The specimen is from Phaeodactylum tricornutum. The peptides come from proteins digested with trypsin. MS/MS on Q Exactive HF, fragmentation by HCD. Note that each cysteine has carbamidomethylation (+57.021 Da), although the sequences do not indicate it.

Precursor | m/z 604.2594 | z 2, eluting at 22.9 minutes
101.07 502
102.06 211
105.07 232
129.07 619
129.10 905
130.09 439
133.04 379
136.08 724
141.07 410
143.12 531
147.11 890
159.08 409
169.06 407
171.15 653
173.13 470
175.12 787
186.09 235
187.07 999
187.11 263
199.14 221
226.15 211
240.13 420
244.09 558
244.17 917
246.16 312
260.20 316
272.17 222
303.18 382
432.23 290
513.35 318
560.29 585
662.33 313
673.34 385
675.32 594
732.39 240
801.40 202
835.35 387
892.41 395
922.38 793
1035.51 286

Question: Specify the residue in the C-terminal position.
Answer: It is arginine (R).

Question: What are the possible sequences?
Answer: EGVSCDQWAR
Reliability: 99%
Lower-ranked matches: -

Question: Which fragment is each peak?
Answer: 101.07 = Q immonium | 102.06 = a1 | 133.04 = C(cam) immonium | 159.08 = a2 | 169.06 = b2-H2O | 175.12 = y1 | 187.07 = b2 | 246.16 = y2 | 432.23 = y3 | 560.29 = y4 | 675.32 = y5 | 835.35 = y6 | 922.38 = y7

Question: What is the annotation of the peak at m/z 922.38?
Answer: The signal at m/z 922.38 corresponds to y7, namely the last 7 residues (SCDQWAR), charge 1+.